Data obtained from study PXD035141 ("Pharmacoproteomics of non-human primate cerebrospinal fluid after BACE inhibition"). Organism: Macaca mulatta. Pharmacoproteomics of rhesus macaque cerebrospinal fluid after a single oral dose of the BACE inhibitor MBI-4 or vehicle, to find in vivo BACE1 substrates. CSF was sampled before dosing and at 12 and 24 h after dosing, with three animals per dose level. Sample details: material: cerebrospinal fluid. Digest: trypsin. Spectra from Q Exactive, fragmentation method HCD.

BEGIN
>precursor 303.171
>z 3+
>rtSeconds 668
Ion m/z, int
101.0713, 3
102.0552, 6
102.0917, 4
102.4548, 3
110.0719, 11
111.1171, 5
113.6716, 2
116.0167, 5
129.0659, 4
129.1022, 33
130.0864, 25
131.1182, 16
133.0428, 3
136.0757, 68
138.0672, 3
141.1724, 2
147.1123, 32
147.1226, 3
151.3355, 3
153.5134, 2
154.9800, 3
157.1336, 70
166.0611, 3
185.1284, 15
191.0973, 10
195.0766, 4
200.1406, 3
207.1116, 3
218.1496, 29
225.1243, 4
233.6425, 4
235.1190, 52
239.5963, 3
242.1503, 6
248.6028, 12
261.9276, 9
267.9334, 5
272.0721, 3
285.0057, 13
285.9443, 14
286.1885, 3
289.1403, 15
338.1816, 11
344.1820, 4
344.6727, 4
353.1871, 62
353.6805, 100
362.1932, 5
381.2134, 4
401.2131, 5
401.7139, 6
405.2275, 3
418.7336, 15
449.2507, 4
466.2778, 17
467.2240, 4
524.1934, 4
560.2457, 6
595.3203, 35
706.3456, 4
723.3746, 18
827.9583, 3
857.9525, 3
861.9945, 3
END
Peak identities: y1 +K (147.11); y3 +YR (466.28); y3++ (233.64); y4 +E (595.32); y5 +Q (723.37); y5++ (362.19); y6++ +L (418.73); b2 +AL (185.13); y1-H2O (129.10); y1-NH3 (130.09); y2-NH3 (286.19); y3-NH3 (449.25); y5-NH3 (706.35); y5-H2O++ (353.19); y5-NH3++ (353.68); a2 (157.13); internal LQ (242.15); imm. Q (101.07); imm. E (102.06); imm. Y (136.08)
Proposed peptide: ALQEYRK (confidence 0.98)
Molecular formula: C40H66N12O12; Calculated monoisotopic mass: 906.4923 Da; Explained intensity: 63%; Bonds covered: 5 of 6; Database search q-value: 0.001; Source protein: Clusterin (CLU, A0A5F7ZJ02); Location: 478-484; Species: Macaca mulatta; Precursor neutral mass: 906.491 Da